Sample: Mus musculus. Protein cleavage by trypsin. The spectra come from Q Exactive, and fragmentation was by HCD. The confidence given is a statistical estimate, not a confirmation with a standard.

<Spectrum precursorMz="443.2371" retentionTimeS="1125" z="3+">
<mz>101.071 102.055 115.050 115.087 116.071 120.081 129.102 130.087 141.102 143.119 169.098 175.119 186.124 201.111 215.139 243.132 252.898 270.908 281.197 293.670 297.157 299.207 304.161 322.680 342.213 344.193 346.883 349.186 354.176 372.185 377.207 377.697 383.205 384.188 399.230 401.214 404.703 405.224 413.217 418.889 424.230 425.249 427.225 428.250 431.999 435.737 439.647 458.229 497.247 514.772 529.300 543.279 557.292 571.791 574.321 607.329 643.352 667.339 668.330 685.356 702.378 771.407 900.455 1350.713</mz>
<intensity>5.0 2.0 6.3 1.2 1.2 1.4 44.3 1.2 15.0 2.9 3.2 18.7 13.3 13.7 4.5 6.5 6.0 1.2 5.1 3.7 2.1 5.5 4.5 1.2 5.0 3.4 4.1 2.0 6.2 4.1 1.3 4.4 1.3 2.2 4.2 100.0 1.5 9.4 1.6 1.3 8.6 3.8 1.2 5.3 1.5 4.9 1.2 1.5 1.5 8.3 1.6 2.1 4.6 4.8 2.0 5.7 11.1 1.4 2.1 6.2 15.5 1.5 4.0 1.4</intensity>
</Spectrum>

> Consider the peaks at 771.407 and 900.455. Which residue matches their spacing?
They sit 129.048 apart, and that matches glutamate (E) (residue mass 129.043).

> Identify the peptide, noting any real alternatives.
GKLEEQK[GG]PER
Conf.: high, 99%

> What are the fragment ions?
y1 (175.119); y2 (304.161); y3 (401.214); y3 2+ (201.111); y4 (643.352); y5 (771.407); y6 (900.455); y8 2+ (571.791); y9 3+ (424.230); b2 (186.124); b3 (299.207); b4 (428.250); b5 (557.292); b6 (685.356); y3-H2O (383.205); y3-NH3 (384.188); y5-H2O 2+ (377.207); y5-NH3 2+ (377.697); b2-NH3 (169.098); b3-H2O (281.197); b3-H2O 2+ (141.102); b6-H2O (667.339); b6-NH3 (668.330); a5 (529.300); internal-LE-CO (215.139); internal-LE (243.132); imm Q (101.071); imm E (102.055)